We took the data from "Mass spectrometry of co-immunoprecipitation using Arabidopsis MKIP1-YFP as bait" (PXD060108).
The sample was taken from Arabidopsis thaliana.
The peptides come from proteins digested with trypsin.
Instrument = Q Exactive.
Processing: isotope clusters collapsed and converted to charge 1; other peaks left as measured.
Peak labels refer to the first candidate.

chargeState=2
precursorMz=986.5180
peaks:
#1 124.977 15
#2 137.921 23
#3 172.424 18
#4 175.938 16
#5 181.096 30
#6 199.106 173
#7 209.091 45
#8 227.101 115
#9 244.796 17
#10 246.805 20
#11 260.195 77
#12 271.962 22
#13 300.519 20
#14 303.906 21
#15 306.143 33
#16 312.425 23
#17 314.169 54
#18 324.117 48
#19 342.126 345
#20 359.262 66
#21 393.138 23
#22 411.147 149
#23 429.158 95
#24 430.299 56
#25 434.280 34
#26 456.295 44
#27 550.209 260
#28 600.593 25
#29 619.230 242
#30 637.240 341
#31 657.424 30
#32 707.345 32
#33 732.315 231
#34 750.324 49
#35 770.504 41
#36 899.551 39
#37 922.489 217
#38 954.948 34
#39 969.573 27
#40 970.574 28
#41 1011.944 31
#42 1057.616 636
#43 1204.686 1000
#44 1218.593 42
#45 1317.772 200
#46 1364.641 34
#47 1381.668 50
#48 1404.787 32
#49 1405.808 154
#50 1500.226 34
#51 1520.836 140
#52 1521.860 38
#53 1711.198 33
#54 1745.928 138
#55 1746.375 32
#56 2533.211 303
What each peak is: 260.195 is y2 +LK | 359.262 is y3 +V | 430.299 is y4 +A | 657.424 is y6 +NL | 770.504 is y7 +L | 899.551 is y8 +E | 1057.616 is y10 +AS | 1204.686 is y11 +F | 1317.772 is y12 +L | 1404.787 is y13 +S | 1745.928 is y16 +PED | 227.101 is b2 +EP | 209.091 is b2-18 | 306.143 is b3-18 | 550.209 is b5-18 | 637.240 is b6-18 | 750.324 is b7-18 | 199.106 is a2 | 324.117 is int PED-18 | 342.126 is int PED | 429.158 is int PEDS
Rank 1: EPPEDSLFASELNLAVLK
Probability correct: 0.99
Modified residues: none | Formula: C89H142N20O30 | Error: +0.7 ppm | Intensity explained: 63% | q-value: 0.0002 | Measured neutral mass: 1971.021 Da | Order not fixed by the main ion series: E1-P2, P3-D5, A9-S10, N13-L14, L17-K18